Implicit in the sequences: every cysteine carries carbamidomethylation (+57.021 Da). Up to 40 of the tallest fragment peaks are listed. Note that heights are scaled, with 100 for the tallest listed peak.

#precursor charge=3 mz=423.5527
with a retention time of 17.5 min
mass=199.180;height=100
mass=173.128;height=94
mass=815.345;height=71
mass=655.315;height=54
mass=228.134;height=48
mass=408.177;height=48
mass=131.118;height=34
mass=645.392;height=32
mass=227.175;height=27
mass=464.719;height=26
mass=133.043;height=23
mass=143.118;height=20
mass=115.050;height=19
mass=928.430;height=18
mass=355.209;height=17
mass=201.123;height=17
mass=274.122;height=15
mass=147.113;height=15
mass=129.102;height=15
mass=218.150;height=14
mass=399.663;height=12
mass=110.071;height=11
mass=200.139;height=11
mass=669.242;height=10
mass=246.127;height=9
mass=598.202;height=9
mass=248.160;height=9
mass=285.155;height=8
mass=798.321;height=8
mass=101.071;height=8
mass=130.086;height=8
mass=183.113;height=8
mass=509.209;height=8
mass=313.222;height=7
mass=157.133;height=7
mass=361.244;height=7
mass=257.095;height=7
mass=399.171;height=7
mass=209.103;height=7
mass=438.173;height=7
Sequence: GGLILCGNEHAK (almost certain)
Mass error: +1.5 ppm
Share of listed intensity explained: 69%
Bond coverage: 8 of 11
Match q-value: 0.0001
Taxon: Acetivibrio thermocellus
Order not shown by the fragments: G7-E9
Ion assignments:
- H immonium, 110.071
- b2, 115.050
- y1-H2O, 129.102
- y1-NH3, 130.086
- C(cam) immonium, 133.043
- y1, 147.113
- internal LI-CO, 199.180
- a3, 200.139
- y2-NH3, 201.123
- internal HA, 209.103
- y2, 218.150
- internal LI, 227.175
- b3, 228.134
- internal LC-CO, 246.127
- internal LC, 274.122
- y3, 355.209
- y7-H2O++, 399.171
- y7-NH3++, 399.663
- y7++, 408.177
- internal GNEH, 438.173
- y8++, 464.719
- y6, 655.315
- y7-NH3, 798.321
- y7, 815.345
- y8, 928.430

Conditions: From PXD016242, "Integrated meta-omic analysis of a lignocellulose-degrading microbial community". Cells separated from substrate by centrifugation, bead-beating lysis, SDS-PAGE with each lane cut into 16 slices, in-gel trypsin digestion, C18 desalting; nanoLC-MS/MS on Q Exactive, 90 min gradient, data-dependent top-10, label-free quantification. Sample details: organism: SEM1b microbial consortium (Ruminiclostridium thermocellum, Coprothermobacter proteolyticus, Methanothermobacter thermautotrophicus and others); material: cells from culture; medium: spruce cellulose medium; time: 23 h. The proteins were cleaved with trypsin. Setup: Q Exactive, HCD.